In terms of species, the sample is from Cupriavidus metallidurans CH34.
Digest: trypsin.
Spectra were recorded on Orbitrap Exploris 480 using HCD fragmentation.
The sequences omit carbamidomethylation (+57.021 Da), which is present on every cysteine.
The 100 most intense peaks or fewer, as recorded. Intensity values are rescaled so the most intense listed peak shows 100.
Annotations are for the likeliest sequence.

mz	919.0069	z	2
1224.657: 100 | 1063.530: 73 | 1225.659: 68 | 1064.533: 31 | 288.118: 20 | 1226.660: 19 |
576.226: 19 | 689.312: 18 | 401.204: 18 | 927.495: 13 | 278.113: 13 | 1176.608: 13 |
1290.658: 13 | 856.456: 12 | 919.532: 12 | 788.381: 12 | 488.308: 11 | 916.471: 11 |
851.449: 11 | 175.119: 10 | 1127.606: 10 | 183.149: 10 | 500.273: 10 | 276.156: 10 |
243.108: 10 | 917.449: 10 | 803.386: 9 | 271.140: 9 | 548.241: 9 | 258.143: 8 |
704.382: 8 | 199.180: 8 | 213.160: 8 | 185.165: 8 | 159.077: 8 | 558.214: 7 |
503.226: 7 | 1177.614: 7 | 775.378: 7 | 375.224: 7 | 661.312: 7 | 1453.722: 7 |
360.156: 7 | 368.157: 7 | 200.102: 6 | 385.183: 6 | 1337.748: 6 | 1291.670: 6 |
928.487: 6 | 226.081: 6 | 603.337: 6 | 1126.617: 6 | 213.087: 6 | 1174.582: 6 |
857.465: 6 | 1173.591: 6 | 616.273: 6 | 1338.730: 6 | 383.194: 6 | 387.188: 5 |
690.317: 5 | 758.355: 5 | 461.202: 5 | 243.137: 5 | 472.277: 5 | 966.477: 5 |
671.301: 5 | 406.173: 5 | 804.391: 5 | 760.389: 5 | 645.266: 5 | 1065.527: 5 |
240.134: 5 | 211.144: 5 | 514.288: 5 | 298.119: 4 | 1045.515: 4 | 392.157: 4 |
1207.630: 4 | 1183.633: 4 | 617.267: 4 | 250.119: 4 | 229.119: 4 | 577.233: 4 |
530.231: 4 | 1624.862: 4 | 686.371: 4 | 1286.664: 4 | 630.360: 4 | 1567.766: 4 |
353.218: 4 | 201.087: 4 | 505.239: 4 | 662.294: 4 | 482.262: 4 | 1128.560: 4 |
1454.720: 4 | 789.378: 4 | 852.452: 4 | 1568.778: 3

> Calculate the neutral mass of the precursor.
With 1.00728 as the proton mass, (m/z − 1.00728) × 2 = 1835.999 Da.

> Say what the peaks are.
y1 +R 175.119, y5 630.360, y7 +PE 856.456, y8 +A 927.495, y10 +SI 1127.606, y11 +P 1224.657, y12 +I 1337.748, y15 +SAE 1624.862, b2 +LV 213.160, b5 +SAE 500.273, y11-NH3 1207.630, b4-H2O 353.218, b5-H2O 482.262, a2 185.165, a5 472.277, internal-VSA-H2O 240.134, internal-VSA 258.143, internal-SAE 288.118, internal-VSAE 387.188, internal-SAEI 401.204, y7+i 857.465, y11+i 1225.659, y11+2i 1226.660

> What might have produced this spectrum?
LVSAEIPSIAPEVLNER [firm, 99%]

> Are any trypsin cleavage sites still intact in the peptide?
None were missed.

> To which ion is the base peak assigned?
The ion at m/z 1224.657 is y11, corresponding to the last 11 residues (PSIAPEVLNER), charge 1+.

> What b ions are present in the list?
b2 and b5.